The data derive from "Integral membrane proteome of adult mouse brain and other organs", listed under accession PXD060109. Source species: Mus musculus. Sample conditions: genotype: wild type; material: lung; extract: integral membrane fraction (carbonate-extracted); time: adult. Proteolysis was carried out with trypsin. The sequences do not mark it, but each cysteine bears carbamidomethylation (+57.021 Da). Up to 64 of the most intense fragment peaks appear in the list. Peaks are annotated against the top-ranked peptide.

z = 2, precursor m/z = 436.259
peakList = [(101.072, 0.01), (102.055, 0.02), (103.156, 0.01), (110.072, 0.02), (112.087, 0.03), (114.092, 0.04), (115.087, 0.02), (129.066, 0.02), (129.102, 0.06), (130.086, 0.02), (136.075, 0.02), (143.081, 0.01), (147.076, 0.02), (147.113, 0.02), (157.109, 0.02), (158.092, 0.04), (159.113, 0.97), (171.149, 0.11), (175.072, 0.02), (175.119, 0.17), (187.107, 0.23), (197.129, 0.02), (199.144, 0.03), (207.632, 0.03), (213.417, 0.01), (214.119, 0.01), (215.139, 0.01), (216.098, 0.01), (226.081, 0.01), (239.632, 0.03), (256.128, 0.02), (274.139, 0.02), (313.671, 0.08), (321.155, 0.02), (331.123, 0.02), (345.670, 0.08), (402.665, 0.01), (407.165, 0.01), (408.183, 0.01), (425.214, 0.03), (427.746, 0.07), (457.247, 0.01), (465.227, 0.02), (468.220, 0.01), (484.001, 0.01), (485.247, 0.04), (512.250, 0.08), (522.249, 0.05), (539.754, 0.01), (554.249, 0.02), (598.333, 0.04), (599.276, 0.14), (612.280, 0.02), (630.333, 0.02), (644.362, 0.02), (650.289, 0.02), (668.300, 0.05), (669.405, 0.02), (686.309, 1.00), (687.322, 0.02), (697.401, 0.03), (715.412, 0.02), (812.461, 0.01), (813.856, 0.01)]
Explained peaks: {"175.119": "y1+", "715.412": "y6+", "485.247": "b4+", "598.333": "b5+", "697.401": "b6+", "157.109": "y1-H2O+", "158.092": "y1-NH3+", "468.220": "b4-NH3+", "669.405": "a6+", "427.746": "p-NH3++", "101.072": "immonium Q", "102.055": "immonium E", "112.087": "immonium R-NH3"}
Top hit: RAQELVR (prob. 90%)
Mods: none | Elemental formula: C36H66N14O11 | Bonds covered: 4 of 6 | Residues whose order the peaks leave open: A2-E4